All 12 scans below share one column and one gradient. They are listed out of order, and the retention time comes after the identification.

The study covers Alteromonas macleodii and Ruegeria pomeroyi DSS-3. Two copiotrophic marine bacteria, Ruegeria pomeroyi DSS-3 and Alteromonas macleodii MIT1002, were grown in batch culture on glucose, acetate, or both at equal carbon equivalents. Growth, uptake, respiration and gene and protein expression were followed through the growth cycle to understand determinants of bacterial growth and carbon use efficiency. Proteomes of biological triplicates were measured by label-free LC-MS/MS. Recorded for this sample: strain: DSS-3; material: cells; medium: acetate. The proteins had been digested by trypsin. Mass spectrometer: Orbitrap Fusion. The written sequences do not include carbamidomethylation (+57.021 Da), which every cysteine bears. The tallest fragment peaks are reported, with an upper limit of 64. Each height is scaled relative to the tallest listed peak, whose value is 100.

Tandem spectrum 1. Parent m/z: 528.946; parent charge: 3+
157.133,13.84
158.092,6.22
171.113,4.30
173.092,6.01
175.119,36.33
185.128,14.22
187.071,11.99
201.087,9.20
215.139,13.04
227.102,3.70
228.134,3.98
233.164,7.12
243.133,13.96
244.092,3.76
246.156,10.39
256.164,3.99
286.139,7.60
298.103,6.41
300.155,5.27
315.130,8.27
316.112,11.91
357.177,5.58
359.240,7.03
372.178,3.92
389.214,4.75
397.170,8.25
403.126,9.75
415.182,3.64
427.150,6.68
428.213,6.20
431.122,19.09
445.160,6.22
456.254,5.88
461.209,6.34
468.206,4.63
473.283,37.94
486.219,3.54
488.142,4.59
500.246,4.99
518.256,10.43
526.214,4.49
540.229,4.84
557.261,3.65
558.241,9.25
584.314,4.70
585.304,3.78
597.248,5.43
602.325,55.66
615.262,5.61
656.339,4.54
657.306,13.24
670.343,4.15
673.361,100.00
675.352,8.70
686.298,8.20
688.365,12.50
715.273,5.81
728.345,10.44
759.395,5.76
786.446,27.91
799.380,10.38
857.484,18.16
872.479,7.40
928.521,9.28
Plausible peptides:
  IEEGEVAALAENLAR, 0.99
Explained peaks:
175.119  y1
246.156  y2
359.240  y3
473.283  y4
602.325  y5
673.361  y6
786.446  y7
857.484  y8
928.521  y9
243.133  b2
372.178  b3
558.241  b5
657.306  b6
728.345  b7
799.380  b8
158.092  y1-NH3
456.254  y4-NH3
584.314  y5-H2O
585.304  y5-NH3
656.339  y6-NH3
540.229  b5-H2O
215.139  a2
157.133  int. AL-CO
171.113  int. VA
173.092  int. AE-CO
185.128  int. AL
187.071  int. EG
201.087  int. AE
228.134  int. NL
244.092  int. EN
256.164  int. AAL
286.139  int. GEV
298.103  int. EEG-H2O
300.155  int. EVA
315.130  int. AEN
316.112  int. EEG
357.177  int. ENL
415.182  int. EGEV
428.213  int. LAEN
445.160  int. EEGE
Retention time: 111.4 min

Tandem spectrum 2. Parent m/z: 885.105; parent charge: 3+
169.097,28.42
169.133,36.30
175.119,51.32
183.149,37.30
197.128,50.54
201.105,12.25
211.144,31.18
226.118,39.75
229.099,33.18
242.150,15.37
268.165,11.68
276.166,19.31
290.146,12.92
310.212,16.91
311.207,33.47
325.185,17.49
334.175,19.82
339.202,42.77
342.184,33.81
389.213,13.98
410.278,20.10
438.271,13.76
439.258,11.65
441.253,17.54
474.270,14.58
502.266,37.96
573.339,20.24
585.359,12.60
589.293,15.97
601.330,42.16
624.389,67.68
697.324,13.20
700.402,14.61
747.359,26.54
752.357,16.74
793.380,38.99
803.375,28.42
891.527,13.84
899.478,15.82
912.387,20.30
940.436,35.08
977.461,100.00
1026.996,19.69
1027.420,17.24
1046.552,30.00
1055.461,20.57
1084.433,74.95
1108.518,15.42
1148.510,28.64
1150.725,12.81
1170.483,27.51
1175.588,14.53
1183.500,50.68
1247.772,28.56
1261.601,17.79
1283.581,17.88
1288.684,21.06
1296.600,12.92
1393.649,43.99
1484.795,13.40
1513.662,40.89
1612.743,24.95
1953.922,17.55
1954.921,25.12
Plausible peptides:
  VPAGLYVPMIVTEIDDHGQAAWDR, 0.99
Explained peaks:
175.119  y1
290.146  y2
803.375  y7
940.436  y8
1055.461  y9
1170.483  y10
1283.581  y11
1513.662  y13
1612.743  y14
1953.922  y17
977.461  y17^2+
1026.996  y18^2+
1108.518  y19^2+
197.128  b2
268.165  b3
325.185  b4
438.271  b5
601.330  b6
700.402  b7
169.133  a2
410.278  a5
573.339  a6
226.118  int. PAG
242.150  int. AGL
334.175  int. GLY
339.202  int. PAGL
342.184  int. PMI
441.253  int. VPMI
502.266  int. PAGLY
1954.921  y17 M+1
Retention time: 133.3 min

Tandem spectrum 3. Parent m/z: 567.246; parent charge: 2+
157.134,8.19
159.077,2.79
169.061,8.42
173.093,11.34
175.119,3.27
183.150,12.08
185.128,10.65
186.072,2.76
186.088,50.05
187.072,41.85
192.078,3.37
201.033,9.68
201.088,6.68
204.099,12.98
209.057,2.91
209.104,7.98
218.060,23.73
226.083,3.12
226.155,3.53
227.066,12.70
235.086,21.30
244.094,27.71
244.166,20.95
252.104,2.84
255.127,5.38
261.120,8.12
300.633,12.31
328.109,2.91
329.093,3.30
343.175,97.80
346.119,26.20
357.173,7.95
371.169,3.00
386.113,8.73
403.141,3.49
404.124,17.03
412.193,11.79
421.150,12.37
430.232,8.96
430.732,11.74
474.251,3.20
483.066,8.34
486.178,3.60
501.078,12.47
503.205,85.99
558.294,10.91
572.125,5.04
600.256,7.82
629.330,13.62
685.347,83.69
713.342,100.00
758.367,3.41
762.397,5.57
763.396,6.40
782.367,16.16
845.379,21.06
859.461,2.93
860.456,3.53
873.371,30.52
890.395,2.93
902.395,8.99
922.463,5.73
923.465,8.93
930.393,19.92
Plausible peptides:
  RADCPICGQG, 0.99
Explained peaks:
204.099  y2
261.120  y3
421.150  y4
343.175  b3
503.205  b4
600.256  b5
300.633  b5^2+
713.342  b6
357.173  b6^2+
873.371  b7
930.393  b8
186.088  y2-H2O
187.072  y2-NH3
244.094  y3-NH3
403.141  y4-H2O
404.124  y4-NH3
486.178  b4-NH3
685.347  a6
845.379  a7
902.395  a8
218.060  int. CG
346.119  int. CGQ
Retention time: 38.5 min

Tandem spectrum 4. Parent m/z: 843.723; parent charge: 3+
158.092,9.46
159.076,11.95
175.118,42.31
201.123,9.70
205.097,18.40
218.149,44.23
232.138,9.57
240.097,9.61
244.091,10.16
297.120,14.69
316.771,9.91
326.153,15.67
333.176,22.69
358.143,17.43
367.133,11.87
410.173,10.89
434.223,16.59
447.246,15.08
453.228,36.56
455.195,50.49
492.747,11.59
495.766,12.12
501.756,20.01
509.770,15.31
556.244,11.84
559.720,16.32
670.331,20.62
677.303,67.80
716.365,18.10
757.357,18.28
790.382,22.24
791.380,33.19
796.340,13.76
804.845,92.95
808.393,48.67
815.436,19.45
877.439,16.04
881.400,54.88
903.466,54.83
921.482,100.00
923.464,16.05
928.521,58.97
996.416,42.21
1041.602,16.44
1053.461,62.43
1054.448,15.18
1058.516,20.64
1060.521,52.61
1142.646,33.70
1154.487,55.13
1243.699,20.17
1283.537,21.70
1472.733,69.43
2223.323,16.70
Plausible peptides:
  LGVENGHTLPPMETGDGFDQTDAK, 0.99
Explained peaks:
218.149  y2
333.176  y3
434.223  y4
677.303  y6
881.400  y8
996.416  y9
1053.461  y10
1154.487  y11
1283.537  y12
804.845  y15^2+
808.393  b8
921.482  b9
509.770  b10^2+
201.123  y2-NH3
796.340  y15-NH3^2+
790.382  b8-H2O
791.380  b8-NH3
903.466  b9-H2O
159.076  int. TG
205.097  int. GF
244.091  int. EN
326.153  int. PPM
358.143  int. PME
455.195  int. PPME
556.244  int. PPMET
Retention time: 82.9 min

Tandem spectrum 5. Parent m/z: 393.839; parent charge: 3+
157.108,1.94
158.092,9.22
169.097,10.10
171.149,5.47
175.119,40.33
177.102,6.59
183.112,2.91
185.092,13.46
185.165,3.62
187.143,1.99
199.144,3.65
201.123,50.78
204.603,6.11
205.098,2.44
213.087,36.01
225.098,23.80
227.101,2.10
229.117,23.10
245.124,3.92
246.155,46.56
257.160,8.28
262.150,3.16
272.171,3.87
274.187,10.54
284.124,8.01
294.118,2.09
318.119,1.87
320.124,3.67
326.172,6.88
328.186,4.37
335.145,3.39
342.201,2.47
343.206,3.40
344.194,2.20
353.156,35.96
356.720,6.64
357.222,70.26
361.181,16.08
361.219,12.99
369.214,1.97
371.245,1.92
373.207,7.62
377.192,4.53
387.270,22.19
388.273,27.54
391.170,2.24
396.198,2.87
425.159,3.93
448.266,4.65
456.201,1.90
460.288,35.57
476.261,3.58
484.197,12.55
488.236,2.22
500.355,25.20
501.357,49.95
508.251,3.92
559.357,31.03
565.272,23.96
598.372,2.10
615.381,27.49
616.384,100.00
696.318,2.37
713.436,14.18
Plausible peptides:
  SHQMMGFDAR, 0.99
Explained peaks:
175.119  y1
246.155  y2
361.181  y3
508.251  y4
565.272  y5
696.318  y6
225.098  b2
353.156  b3
484.197  b4
157.108  y1-H2O
158.092  y1-NH3
335.145  b3-H2O
456.201  a4
320.124  int. GFD
Probable co-eluting peptide: APDIIVR (2+), giving b2 169.097, y2 274.187, b3 284.124, y3 387.270, y4 500.355, y5 615.381
Retention time: 58.0 min

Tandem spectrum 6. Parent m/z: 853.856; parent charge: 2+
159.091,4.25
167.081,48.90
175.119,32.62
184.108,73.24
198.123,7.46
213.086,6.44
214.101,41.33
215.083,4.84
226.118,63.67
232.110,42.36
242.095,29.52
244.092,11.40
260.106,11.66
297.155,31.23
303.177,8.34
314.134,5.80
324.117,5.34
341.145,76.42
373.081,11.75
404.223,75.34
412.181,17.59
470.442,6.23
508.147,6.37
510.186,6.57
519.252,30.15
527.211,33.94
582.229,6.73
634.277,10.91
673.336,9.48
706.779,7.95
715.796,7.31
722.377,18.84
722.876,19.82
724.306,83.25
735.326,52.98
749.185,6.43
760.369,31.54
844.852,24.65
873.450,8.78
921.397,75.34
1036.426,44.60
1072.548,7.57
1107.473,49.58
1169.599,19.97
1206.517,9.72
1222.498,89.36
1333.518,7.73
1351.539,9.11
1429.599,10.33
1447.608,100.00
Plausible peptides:
  QMPQDADWTDDTGAR, 0.99
Explained peaks:
175.119  y1
303.177  y3
404.223  y4
519.252  y5
634.277  y6
735.326  y7
921.397  y8
1036.426  y9
1107.473  y10
1222.498  y11
1447.608  y13
724.306  y13^2+
260.106  b2
1333.518  y12-NH3
1429.599  y13-H2O
715.796  y13-NH3^2+
242.095  b2-H2O
582.229  b5-H2O
232.110  a2
844.852  p-H2O^2+
198.123  int. PQ-CO
226.118  int. PQ
244.092  int. QD
341.145  int. PQD
412.181  int. PQDA
527.211  int. PQDAD
159.091  imm W
Retention time: 70.5 min

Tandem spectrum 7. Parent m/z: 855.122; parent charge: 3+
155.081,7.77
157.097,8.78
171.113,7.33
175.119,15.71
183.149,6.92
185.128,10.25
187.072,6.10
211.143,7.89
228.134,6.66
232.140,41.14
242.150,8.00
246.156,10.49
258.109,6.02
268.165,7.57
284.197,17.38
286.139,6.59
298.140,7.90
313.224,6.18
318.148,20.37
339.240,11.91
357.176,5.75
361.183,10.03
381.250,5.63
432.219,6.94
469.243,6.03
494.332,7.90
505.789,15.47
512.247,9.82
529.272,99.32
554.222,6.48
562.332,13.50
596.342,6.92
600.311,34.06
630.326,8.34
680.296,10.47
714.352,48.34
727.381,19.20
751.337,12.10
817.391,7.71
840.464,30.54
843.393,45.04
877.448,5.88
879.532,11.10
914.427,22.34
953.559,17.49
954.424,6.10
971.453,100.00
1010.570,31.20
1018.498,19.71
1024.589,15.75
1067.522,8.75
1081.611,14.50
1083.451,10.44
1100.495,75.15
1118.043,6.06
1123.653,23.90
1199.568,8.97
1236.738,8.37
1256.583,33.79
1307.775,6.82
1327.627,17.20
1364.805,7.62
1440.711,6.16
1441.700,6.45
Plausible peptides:
  LGIPLKEQMILAGVEGAENAPAEGR, 0.99
Explained peaks:
175.119  y1
232.140  y2
361.183  y3
432.219  y4
529.272  y5
600.311  y6
714.352  y7
843.393  y8
914.427  y9
971.453  y10
1100.495  y11
1199.568  y12
1256.583  y13
1327.627  y14
1440.711  y15
171.113  b2
284.197  b3
381.250  b4
494.332  b5
879.532  b8
1010.570  b9
505.789  b9^2+
1123.653  b10
562.332  b10^2+
1236.738  b11
1307.775  b12
1364.805  b13
512.247  y5-NH3
954.424  y10-NH3
157.097  int. GV
183.149  int. IP-CO
185.128  int. LA
187.072  int. EG
211.143  int. IP
228.134  int. AGV
242.150  int. LAG
258.109  int. EQ
268.165  int. GIP
286.139  int. GVE
298.140  int. PAE
339.240  int. PLK
357.176  int. AGVE
596.342  int. PLKEQ
727.381  int. PLKEQM
Retention time: 111.0 min

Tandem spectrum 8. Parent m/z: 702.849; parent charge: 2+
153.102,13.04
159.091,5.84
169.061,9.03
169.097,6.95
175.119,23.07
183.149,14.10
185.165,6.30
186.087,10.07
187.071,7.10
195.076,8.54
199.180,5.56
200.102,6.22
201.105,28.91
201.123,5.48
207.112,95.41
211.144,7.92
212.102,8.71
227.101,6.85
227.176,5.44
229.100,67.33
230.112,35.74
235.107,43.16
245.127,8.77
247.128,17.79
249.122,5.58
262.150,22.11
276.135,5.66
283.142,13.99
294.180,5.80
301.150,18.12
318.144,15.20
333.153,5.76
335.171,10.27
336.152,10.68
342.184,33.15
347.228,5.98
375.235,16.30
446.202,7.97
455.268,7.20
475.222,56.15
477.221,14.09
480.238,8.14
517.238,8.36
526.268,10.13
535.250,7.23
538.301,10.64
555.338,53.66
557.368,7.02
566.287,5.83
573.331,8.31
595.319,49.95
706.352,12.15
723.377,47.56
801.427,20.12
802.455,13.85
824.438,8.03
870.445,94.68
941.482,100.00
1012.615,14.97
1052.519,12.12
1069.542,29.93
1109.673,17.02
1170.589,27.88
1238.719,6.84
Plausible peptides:
  SFTQAFQGYISR, 0.99
Explained peaks:
175.119  y1
262.150  y2
375.235  y3
538.301  y4
595.319  y5
723.377  y6
870.445  y7
941.482  y8
1069.542  y9
1170.589  y10
235.107  b2
336.152  b3
535.250  b5
245.127  y2-NH3
706.352  y6-NH3
1052.519  y9-NH3
526.268  y9-H2O^2+
318.144  b3-H2O
446.202  b4-H2O
517.238  b5-H2O
207.112  a2
186.087  int. QG
200.102  int. QA
201.123  int. IS
212.102  int. TQ-H2O
230.112  int. TQ
249.122  int. FT
276.135  int. FQ
283.142  int. TQA-H2O
301.150  int. TQA
333.153  int. FQG
Retention time: 98.7 min

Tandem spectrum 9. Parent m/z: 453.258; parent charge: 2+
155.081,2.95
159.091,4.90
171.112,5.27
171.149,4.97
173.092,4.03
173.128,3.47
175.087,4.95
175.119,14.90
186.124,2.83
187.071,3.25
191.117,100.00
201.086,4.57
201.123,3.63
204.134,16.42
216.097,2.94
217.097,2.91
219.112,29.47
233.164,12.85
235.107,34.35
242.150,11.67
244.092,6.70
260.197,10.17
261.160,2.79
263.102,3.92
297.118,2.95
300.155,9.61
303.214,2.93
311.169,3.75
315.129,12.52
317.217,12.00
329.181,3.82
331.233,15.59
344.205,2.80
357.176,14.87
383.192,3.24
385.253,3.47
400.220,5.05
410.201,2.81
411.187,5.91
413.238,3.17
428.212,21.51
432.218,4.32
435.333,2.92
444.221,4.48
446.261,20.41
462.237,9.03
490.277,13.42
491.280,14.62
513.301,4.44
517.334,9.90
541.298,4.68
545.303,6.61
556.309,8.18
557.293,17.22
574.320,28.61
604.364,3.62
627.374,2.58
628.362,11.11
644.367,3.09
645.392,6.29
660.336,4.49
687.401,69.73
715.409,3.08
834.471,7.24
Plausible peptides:
  AFLQDALK, 0.99
Explained peaks:
260.197  y2
331.233  y3
446.261  y4
574.320  y5
687.401  y6
344.205  y6^2+
834.471  y7
219.112  b2
556.309  y5-H2O
557.293  y5-NH3
191.117  a2
187.071  int. DA
216.097  int. QD-CO
233.164  int. FL-CO
242.150  int. LQ
244.092  int. QD
261.160  int. FL
300.155  int. DAL
315.129  int. QDA
357.176  int. LQD
428.212  int. LQDA
Retention time: 82.3 min

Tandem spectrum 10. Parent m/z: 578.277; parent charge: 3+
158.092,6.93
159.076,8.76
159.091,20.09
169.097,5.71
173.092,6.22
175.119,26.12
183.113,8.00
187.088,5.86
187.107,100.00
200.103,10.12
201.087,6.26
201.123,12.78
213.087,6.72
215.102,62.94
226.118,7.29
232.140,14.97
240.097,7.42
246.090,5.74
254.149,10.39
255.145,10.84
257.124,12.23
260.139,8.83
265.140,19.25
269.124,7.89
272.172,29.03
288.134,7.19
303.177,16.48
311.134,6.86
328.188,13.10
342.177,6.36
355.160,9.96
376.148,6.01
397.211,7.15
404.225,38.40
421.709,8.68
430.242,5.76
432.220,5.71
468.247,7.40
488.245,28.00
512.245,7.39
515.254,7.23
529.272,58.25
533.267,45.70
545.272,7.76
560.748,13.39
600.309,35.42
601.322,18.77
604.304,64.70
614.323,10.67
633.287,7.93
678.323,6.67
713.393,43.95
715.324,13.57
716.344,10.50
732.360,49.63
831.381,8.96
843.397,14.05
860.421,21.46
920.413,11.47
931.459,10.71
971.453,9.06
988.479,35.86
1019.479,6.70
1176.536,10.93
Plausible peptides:
  DVLSAAGMGAQQAETAGR, 0.90
Explained peaks:
175.119  y1
232.140  y2
303.177  y3
404.225  y4
533.267  y5
604.304  y6
732.360  y7
860.421  y8
931.459  y9
988.479  y10
1176.536  y12
215.102  b2
328.188  b3
158.092  y1-NH3
515.254  y5-H2O
843.397  y8-NH3
421.709  y8-H2O^2+
971.453  y10-NH3
397.211  b4-H2O
468.247  b5-H2O
187.107  a2
159.076  int. SA
173.092  int. TA
183.113  int. LS-H2O
200.103  int. AQ
201.087  int. AE
201.123  int. LS
246.090  int. GMG
257.124  int. QQ
Retention time: 81.0 min

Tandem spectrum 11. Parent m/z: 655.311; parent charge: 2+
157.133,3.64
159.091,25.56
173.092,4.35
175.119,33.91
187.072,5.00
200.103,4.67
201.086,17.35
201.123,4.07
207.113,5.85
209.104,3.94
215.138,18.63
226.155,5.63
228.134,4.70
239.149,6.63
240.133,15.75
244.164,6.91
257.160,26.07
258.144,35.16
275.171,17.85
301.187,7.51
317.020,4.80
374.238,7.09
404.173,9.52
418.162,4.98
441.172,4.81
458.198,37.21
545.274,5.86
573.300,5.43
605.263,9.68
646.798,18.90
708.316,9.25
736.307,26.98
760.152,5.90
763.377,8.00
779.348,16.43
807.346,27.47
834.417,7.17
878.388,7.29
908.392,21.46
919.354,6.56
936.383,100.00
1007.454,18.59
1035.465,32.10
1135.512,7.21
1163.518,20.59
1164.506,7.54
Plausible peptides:
  RGEDFMAEVQK, 0.99
Explained peaks:
275.171  y2
374.238  y3
458.198  b4
605.263  b5
736.307  b6
807.346  b7
404.173  b7^2+
936.383  b8
1035.465  b9
1163.518  b10
257.160  y2-H2O
258.144  y2-NH3
834.417  y7-H2O
1135.512  y10-H2O
441.172  b4-NH3
919.354  b8-NH3
708.316  a6
779.348  a7
908.392  a8
1007.454  a9
646.798  p-NH3^2+
173.092  int. AE-CO
187.072  int. GE
201.086  int. AE
228.134  int. VQ
Retention time: 66.7 min

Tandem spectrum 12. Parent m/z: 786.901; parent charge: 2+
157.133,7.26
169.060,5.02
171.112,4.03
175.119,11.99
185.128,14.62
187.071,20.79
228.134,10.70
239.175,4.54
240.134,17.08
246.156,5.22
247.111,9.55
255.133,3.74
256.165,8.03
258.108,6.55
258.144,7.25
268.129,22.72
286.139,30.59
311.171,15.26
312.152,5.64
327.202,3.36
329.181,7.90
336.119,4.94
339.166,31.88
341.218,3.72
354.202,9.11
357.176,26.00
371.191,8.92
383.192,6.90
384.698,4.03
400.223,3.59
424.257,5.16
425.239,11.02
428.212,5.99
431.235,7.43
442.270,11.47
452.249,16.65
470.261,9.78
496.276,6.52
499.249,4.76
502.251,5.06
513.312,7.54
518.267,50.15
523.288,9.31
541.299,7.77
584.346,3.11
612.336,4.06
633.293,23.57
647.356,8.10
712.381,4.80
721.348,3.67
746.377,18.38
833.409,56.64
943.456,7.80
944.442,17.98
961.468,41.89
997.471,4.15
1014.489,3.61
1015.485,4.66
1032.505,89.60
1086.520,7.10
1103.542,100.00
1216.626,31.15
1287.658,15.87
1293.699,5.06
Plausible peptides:
  EGVALAAQSIDSGQAR, 0.99
Explained peaks:
175.119  y1
246.156  y2
431.235  y4
518.267  y5
633.293  y6
746.377  y7
833.409  y8
961.468  y9
1032.505  y10
1103.542  y11
1216.626  y12
1287.658  y13
187.071  b2
286.139  b3
357.176  b4
470.261  b5
541.299  b6
612.336  b7
943.456  y9-H2O
944.442  y9-NH3
1014.489  y10-H2O
1015.485  y10-NH3
1086.520  y11-NH3
169.060  b2-H2O
268.129  b3-H2O
339.166  b4-H2O
452.249  b5-H2O
523.288  b6-H2O
258.144  a3
329.181  a4
157.133  int. AL-CO
171.112  int. VA
185.128  int. AL
228.134  int. GVA
256.165  int. ALA
327.202  int. ALAA
341.218  int. GVAL
Retention time: 69.4 min